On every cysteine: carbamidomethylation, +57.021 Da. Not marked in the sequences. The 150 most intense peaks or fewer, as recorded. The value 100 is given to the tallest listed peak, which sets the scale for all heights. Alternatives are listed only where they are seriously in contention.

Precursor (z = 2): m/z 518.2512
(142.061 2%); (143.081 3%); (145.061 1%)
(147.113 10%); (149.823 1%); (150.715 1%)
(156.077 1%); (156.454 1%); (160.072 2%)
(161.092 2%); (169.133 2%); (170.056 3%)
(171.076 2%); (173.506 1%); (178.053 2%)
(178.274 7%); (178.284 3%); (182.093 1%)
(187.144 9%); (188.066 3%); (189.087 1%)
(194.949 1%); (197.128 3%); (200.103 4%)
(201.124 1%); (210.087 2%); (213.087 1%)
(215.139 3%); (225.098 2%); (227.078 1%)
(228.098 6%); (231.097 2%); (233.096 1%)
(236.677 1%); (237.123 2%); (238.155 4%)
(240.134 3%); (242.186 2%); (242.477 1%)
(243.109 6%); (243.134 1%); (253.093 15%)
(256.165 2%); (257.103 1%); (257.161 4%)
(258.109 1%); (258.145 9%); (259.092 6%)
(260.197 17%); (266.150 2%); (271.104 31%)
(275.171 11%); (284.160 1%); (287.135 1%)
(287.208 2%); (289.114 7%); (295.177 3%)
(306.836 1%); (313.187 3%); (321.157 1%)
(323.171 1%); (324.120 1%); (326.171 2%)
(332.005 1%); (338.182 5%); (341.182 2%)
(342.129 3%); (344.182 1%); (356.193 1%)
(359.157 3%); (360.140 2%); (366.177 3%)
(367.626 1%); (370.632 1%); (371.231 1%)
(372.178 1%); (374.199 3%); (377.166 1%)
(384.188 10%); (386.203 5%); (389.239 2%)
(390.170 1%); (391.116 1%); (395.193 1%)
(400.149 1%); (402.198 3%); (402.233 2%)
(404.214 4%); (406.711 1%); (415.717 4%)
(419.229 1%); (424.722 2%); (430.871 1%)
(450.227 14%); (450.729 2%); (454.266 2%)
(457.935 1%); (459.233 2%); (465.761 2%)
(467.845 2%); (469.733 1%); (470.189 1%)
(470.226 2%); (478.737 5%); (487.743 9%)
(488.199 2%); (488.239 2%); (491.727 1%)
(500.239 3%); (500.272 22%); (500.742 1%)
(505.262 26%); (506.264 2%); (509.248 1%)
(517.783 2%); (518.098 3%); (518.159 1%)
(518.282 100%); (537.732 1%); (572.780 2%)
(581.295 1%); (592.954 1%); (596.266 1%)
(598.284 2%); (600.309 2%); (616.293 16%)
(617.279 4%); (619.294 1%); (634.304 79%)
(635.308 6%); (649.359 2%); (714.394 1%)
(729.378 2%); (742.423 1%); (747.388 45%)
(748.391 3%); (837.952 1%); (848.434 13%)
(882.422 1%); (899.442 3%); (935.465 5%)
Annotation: 147.113 (y1) | 160.072 (a2) | 161.092 (int ST-CO) | 170.056 (b2-H2O) | 171.076 (int ST-H2O) | 187.144 (int TI-CO) | 188.066 (b2) | 189.087 (int ST) | 197.128 (int TI-H2O) | 213.087 (int ET-H2O) | 215.139 (int TI) | 231.097 (int ET) | 243.134 (int IE) | 257.161 (y2-H2O) | 258.109 (int EQ) | 258.145 (y2-NH3) | 271.104 (b3-H2O) | 275.171 (y2) | 289.114 (b3) | 326.171 (int TIE-H2O) | 342.129 (int ETE-H2O) | 344.182 (int TIE) | 359.157 (int TEQ) | 360.140 (int ETE) | 374.199 (y6²⁺) | 384.188 (b4-H2O) | 386.203 (y3-H2O) | 402.198 (b4) | 404.214 (y3) | 415.717 (y7-H2O²⁺) | 424.722 (y7²⁺) | 459.233 (y8-H2O²⁺) | 488.199 (int ETEQ) | 488.239 (y4-NH3) | 505.262 (y4) | 506.264 (y4 M+1) | 509.248 (p-H2O²⁺) | 616.293 (y5-H2O) | 617.279 (y5-NH3) | 634.304 (y5) | 635.308 (y5 M+1) | 729.378 (y6-H2O) | 747.388 (y6) | 748.391 (y6 M+1) | 848.434 (y7) | 935.465 (y8)
Proposed sequence: (+43.01)-GSTIETEQK (prob. 0.90)
Monoisotopic mass: 1034.4880 Da
Precursor error: -0.2 ppm
Matched intensity: 51%
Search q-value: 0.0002
Order not fixed by the main ion series: none

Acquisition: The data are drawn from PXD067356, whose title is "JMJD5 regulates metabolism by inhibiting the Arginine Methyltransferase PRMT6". The study's record names Homo sapiens and Mus musculus. Experimental condition: genotype: JMJD5 wild type. The sample was digested using trypsin. Instrument: Orbitrap Fusion Lumos, HCD.